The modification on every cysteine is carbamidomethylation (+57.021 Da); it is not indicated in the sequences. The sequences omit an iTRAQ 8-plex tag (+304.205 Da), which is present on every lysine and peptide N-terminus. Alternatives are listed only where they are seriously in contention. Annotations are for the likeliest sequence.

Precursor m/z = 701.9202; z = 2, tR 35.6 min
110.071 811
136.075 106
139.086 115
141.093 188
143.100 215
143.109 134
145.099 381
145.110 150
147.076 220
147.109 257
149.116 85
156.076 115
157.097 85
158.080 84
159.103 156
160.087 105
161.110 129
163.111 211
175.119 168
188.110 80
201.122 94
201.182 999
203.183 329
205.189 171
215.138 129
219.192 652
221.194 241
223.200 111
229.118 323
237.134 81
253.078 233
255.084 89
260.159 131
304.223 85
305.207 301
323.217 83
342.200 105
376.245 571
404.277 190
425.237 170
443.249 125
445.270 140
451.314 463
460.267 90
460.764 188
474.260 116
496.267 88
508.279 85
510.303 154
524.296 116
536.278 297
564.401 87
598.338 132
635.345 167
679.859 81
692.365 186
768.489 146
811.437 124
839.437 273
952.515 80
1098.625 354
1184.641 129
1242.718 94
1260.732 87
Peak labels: b1 = 376.245 | y1 = 451.314 | a2 = 508.279 | b2 = 536.278 | y2 = 564.401 | b3 = 635.345 | b4 = 692.365 | y4 = 768.489 | a5 = 811.437 | b5 = 839.437 | b6 = 952.515
Possible peptides:
1. ACVGFIK - confident, 99%
Formula: C50[13C]14H107N15[15N]2O15S; Precursor error: -0.4 ppm; Explained intensity: 20%; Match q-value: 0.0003; From protein: E3 ubiquitin-protein ligase HUWE1 (C7M84_018995, A0A423SFV5); Location: 122-128; Organism: Penaeus vannamei

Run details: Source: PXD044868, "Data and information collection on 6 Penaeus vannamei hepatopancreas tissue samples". Organism of origin: Penaeus vannamei. Conditions of this sample: material: hepatopancreas; treatment: white spot syndrome virus infection; time: 12 h post infection. Protein digestion was performed with trypsin. The instrument used was Q Exactive HF.